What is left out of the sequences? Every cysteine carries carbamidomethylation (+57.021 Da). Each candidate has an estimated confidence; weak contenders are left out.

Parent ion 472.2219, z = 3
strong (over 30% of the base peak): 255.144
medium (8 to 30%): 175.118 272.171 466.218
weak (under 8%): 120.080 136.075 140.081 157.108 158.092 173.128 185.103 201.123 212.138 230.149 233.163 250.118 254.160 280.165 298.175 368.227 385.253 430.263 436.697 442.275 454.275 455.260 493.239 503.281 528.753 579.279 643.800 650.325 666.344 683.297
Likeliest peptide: QETAIAEPQSYR and a sodium ion in place of a proton (+21.982 Da), position not fixed by the fragments [90%]
Protein's organism: Nitrososphaera viennensis
Annotation:
136.08  Y immonium
157.11  y1-H2O
158.09  y1-NH3
175.12  y1
436.70  y7++
466.22  precursor-H2O+++
493.24  y8++
528.75  y9++
579.28  y10++
643.80  y11++
650.33  y5

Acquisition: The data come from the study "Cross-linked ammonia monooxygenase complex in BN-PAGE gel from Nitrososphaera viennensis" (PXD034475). Organism: Nitrososphaera viennensis EN76. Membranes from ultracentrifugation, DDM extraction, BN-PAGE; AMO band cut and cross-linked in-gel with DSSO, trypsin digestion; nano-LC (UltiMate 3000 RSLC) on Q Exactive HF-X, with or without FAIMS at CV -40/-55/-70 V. The proteins were cleaved with trypsin. Dissociation method: HCD.